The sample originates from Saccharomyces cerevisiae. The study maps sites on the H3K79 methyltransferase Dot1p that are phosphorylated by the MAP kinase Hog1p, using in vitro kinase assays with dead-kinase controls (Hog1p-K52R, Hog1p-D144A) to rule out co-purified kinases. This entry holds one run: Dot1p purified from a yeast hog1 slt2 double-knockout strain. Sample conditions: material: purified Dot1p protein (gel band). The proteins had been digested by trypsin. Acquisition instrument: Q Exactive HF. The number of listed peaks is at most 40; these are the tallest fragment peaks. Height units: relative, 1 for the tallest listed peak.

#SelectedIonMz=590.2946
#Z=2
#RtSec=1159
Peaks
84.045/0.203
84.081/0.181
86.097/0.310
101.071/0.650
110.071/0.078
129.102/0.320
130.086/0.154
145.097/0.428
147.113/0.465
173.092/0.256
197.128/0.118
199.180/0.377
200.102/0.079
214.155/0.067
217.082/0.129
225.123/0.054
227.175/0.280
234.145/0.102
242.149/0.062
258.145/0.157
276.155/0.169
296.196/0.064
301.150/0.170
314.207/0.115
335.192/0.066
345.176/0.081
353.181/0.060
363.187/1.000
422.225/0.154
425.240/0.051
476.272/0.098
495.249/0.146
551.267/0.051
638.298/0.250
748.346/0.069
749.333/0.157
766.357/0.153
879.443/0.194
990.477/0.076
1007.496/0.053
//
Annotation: {"147.113": "y(1)", "234.145": "y(2)", "335.192": "y(3)", "422.225": "y(4)", "551.267": "y(5)", "638.298": "y(6)", "766.357": "y(7)", "879.443": "y(8)", "1007.496": "y(9)", "173.092": "b(2)", "301.150": "b(3)", "129.102": "y(1)-H2O", "130.086": "y(1)-NH3", "748.346": "y(7)-H2O", "749.333": "y(7)-NH3", "990.477": "y(9)-NH3", "495.249": "y(9)-H2O++", "145.097": "a(2)", "200.102": "internal-AQ", "214.155": "internal-QL-CO", "217.082": "internal-SE", "242.149": "internal-QL", "84.045": "Imm-E-H2O", "84.081": "Imm-K-NH3", "86.097": "Imm-L/I", "101.071": "Imm-Q"}
Putative peptide: TAQLQSESTSK
Posterior probability: 0.99
Mods: none; Monoisotopic mass: 1178.5779 Da; Precursor error: -2.8 ppm; Matched intensity: 65%; Protein: Bifunctional protein GAL10 (GAL10, P04397); Location: 2-12; Species: Saccharomyces cerevisiae; Neutral mass: 1178.575 Da; Order not shown by the fragments: T1-A2